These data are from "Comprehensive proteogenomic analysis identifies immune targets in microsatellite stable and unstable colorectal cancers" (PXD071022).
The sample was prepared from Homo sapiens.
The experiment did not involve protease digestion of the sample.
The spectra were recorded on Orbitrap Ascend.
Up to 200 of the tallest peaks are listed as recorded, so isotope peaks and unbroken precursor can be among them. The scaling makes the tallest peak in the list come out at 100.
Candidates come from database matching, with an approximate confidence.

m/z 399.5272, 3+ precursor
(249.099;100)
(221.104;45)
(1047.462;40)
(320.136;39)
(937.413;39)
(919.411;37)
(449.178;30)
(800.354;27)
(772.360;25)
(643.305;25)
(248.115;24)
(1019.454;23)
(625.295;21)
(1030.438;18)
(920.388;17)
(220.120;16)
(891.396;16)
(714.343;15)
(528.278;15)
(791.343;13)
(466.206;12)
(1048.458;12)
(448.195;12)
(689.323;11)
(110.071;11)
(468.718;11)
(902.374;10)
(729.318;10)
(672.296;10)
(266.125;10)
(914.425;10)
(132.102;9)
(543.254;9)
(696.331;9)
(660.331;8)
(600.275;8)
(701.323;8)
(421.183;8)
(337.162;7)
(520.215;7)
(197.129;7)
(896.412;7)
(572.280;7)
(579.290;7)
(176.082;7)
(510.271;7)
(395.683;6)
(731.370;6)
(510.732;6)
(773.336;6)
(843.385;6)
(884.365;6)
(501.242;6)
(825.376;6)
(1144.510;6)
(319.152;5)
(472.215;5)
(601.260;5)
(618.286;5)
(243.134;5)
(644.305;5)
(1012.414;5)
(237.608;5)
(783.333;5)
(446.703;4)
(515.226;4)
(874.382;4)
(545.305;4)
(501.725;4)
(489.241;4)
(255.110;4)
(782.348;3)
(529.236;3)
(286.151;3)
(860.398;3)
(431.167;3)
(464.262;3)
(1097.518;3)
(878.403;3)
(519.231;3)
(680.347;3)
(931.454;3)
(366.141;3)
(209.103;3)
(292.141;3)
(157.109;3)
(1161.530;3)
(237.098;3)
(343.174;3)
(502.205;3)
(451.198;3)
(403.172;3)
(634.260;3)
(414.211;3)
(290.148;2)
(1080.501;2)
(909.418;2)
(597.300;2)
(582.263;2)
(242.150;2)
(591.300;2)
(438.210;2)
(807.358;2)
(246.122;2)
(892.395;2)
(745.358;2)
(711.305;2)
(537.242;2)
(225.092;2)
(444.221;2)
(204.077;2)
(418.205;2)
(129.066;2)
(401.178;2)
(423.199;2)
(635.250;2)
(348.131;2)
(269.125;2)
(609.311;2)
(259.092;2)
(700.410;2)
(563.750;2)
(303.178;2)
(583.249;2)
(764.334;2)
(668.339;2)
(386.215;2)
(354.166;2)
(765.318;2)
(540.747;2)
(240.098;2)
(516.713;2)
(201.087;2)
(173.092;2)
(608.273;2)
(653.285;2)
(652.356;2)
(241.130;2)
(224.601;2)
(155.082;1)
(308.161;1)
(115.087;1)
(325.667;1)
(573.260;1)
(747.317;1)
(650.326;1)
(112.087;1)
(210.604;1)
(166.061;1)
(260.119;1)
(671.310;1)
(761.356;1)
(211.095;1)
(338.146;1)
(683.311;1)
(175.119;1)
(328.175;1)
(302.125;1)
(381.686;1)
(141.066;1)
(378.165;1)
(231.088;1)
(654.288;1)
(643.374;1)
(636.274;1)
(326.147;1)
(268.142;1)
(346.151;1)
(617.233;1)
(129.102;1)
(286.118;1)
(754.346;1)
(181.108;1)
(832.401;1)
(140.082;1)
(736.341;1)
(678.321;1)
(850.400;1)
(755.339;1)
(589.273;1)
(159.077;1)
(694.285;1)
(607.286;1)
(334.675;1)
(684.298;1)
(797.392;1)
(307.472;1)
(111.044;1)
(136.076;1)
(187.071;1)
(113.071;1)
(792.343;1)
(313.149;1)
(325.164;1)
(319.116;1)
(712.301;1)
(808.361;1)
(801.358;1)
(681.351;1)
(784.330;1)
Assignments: 132.102 y(1) +L, 545.305 y(4) +REQ, 660.331 y(5) +D, 731.370 y(6) +A, 931.454 y(8) +AE, 266.125 b(2) +QH, 337.162 b(3) +A, 466.206 b(4) +E, 537.242 b(5) +A, 269.125 b(5)^2+, 937.413 b(8) +DRE, 242.150 y(2)-18, 243.134 y(2)-17, 528.278 y(4)-17, 643.305 y(5)-17, 714.343 y(6)-17, 843.385 y(7)-17, 914.425 y(8)-17, 248.115 b(2)-18, 249.099 b(2)-17, 319.152 b(3)-18, 320.136 b(3)-17, 448.195 b(4)-18, 449.178 b(4)-17, 224.601 b(4)-18^2+, 225.092 b(4)-17^2+, 519.231 b(5)-18, 520.215 b(5)-17, 260.119 b(5)-18^2+, 634.260 b(6)-18, 791.343 b(7)-17, 395.683 b(7)-18^2+, 919.411 b(8)-18, 920.388 b(8)-17, 1047.462 b(9)-18, 438.210 a(4), 909.418 a(8), 159.077 int(AD-28), 173.092 int(AE-28), 181.108 int(HA-28), 187.071 int(AD), 201.087 int(AE), 209.103 int(HA), 268.142 int(RE-18), 286.151 int(RE), 338.146 int(HAE), 343.174 int(ADR), 401.178 int(DRE), 414.211 int(REQ), 472.215 int(EADR), 529.236 int(DREQ), 110.071 H immonium, 112.087 R-17 immonium, 644.305 y(5)-17 13C, 792.343 b(7)-17 13C, 1048.458 b(9)-18 13C
Best hit: QHAEADREQL
Reliability: 99%
Calculated monoisotopic mass: 1195.5582 Da; Precursor mass error: +1.3 ppm; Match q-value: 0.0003; From protein: Ski oncogene (SKI, P12755); Species: Homo sapiens; Measured neutral mass: 1195.560 Da